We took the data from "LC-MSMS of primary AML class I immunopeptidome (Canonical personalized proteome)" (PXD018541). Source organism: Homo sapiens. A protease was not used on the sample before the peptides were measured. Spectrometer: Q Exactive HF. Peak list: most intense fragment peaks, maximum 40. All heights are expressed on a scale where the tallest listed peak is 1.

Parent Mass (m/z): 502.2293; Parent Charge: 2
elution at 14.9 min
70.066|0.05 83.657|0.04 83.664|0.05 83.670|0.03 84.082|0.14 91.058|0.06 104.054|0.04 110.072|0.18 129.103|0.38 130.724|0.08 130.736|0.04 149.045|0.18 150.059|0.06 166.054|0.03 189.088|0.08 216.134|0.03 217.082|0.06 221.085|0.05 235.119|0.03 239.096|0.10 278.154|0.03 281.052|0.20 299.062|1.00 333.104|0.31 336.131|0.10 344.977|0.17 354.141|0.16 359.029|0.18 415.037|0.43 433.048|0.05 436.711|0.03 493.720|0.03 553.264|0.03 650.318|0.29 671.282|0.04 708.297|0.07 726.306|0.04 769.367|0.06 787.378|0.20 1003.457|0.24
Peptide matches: {"SEHPSTSKM": "99%"}
Formula: C40H66N12O16S; Theoretical neutral mass: 1002.4440 Da; Bond coverage: 5 of 8; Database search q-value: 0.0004; Protein match: 17S U2 SnRNP complex component HTATSF1 (HTATSF1, O43719); Position in protein: 403-411; Residues whose order the peaks leave open: S1-E2, S5-S7
Interpreted peaks: 150.059 = y1; 278.154 = y2; 553.264 = y5; 650.318 = y6; 787.378 = y7; 217.082 = b2; 354.141 = b3; 726.306 = b7; 769.367 = y7-H2O; 336.131 = b3-H2O; 708.297 = b7-H2O; 189.088 = a2; 493.720 = precursor-NH3 2+; 1003.457 = precursor; 70.066 = imm(P); 84.082 = imm(K-NH3); 104.054 = imm(M); 110.072 = imm(H)